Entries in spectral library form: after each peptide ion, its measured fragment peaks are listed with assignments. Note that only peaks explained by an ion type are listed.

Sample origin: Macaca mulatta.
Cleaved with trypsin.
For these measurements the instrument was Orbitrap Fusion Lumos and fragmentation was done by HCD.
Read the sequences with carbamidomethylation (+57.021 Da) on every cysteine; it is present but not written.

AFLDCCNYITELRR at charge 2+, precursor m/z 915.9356
175.12 265 y1
191.12 212 a2
219.11 200 b2
314.19 38 y2-NH3
332.19 36 b3
427.28 42 y3-NH3
444.30 95 y3
447.22 39 b4
657.37 169 y5-NH3
674.40 48 y5
684.32 78 y10-NH3(2+)
692.83 999 y10(2+)
750.34 61 y11(2+)
750.85 68 y11(2+) iso1
770.45 110 y6-NH3
787.48 42 y6
806.88 91 y12(2+)
906.93 100 precursor-H2O(2+)
907.43 279 precursor-NH3(2+)
933.52 104 y7-NH3
950.54 42 y7
1044.39 42 b8
1047.56 67 y8-NH3
1207.59 81 y9-NH3
1367.62 85 y10-NH3
1482.65 168 b12-H2O
1595.73 41 y12-NH3
1656.76 115 b13
Probability correct: 0.99

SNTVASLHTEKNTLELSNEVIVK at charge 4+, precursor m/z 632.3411
173.13 375 TV-CO internal
174.09 115 a2
185.06 238 b2-NH3
201.12 202 TV internal
202.08 744 b2
244.09 117 NE internal
246.18 356 y2
285.12 211 b3-H2O
303.13 196 b3
359.27 196 y3
458.34 150 y4
701.42 327 y6
709.06 228 y19(3+)
775.76 156 y21(3+)
788.45 999 y7
901.54 744 y8
927.50 185 y16(2+)
1030.58 982 y9
1063.08 181 y19(2+)
1143.66 139 y10
Probability correct: 0.99

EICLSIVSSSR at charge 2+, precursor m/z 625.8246
133.04 342 Imm-C(cam)
173.13 95 LS-CO internal
175.12 147 y1
201.12 82 LS internal
215.14 484 a2
243.13 106 b2
246.13 252 IC-CO internal
274.12 201 IC internal
385.16 344 b3-H2O
403.17 195 b3
436.22 296 y4
535.28 357 y5
648.37 205 y6
735.40 999 y7
848.49 481 y8
1008.51 546 y9
Probability correct: 0.99

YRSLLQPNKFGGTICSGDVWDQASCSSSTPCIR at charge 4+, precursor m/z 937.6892
159.09 359 Imm-W
175.12 117 y1
244.09 112 DQ internal
248.07 110 CS internal
273.15 102 y4(2+)
302.11 116 WD internal
420.12 58 CSGD internal
430.17 66 WDQ internal
528.26 80 y4-NH3
545.29 999 y4
633.37 218 b5
646.34 226 y5
733.37 287 y6
761.43 837 b6
788.44 104 b14(2+)
820.40 420 y7
865.42 58 b23(3+)
868.45 62 b15(2+)
907.43 588 y8
972.54 76 b8
997.99 501 b18(2+)
1039.02 58 b19-NH3(2+)
1047.53 387 b19(2+)
1067.46 340 y9
1140.57 133 b20(2+)
1154.50 552 y10
1198.08 284 b21(2+)
1225.53 201 y11
1262.11 75 b22(2+)
1297.63 66 b23(2+)
1468.62 83 y13
Probability correct: 0.99

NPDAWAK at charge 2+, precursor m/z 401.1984
87.06 205 a1
129.10 755 y1-H2O
130.09 500 y1-NH3
147.11 806 y1
159.09 464 Imm-W
218.15 999 y2
344.18 896 y6(2+)
404.23 383 y3
475.27 350 y4
590.29 764 y5
687.35 219 y6
Probability correct: 0.99